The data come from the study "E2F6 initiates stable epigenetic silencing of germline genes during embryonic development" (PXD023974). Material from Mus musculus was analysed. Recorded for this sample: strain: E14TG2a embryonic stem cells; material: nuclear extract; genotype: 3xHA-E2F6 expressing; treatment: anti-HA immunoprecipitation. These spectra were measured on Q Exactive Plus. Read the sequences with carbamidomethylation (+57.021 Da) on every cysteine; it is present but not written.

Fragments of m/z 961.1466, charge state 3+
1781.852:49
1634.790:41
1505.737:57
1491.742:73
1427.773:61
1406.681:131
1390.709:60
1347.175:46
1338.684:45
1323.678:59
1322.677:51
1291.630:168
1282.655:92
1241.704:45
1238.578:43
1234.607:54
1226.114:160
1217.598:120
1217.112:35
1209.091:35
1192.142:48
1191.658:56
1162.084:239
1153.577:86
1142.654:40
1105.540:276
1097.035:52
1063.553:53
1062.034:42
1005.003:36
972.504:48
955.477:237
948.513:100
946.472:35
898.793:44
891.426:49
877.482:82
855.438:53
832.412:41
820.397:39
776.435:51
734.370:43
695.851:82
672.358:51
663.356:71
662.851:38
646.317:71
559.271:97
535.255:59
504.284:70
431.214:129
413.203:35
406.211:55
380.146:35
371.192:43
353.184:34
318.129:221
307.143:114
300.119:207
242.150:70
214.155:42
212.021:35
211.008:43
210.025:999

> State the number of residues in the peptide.
Peptide length = 26 residues.

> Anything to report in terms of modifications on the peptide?
None to report.

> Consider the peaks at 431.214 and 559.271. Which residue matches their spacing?
Delta = 128.057; match: glutamine (Q) (residue mass 128.059).

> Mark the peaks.
307.143 is y2 | 406.211 is y3 | 535.255 is y4 | 663.356 is y5 | 776.435 is y6 | 877.482 is y7 | 948.513 is y8 | 1063.553 is y9 | 1234.607 is y11 | 1291.630 is y12 | 646.317 is y12++ | 1390.709 is y13 | 695.851 is y13++ | 1505.737 is y14 | 1634.790 is y15 | 1781.852 is y16 | 891.426 is y16++ | 955.477 is y17++ | 1005.003 is y18++ | 1062.034 is y19++ | 1105.540 is y20++ | 1162.084 is y21++ | 1226.114 is y22++ | 1282.655 is y23++ | 1347.175 is y24++ | 318.129 is b3 | 431.214 is b4 | 559.271 is b5 | 672.358 is b6 | 972.504 is b9 | 1491.742 is b13 | 1217.598 is y11-NH3 | 946.472 is y17-H2O++ | 1097.035 is y20-NH3++ | 1153.577 is y21-NH3++ | 1217.112 is y22-H2O++ | 1338.684 is y24-NH3++ | 300.119 is b3-H2O | 413.203 is b4-H2O | 855.438 is b8-H2O | 214.155 is LQ-CO internal | 242.150 is LQ internal | 353.184 is ELQ-H2O internal | 371.192 is ELQ internal | 504.284 is VKFE internal

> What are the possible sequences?
STELQISNVKFEDVGGNDATLKEVCK, probability 99%

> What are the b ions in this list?
b3, b4, b5, b6, b9 and b13.

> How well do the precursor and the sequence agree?
By calculation the m/z is 961.1464, which means an error of +0.2 ppm.

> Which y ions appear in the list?
y2, y3, y4, y5, y6, y7, y8, y9, y11, y12, y13, y14, y15, y16, y17, y18, y19, y20, y21, y22, y23 and y24.

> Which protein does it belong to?
Nuclear valosin-containing protein-like (Nvl, Q9DBY8), residues 253 to 278.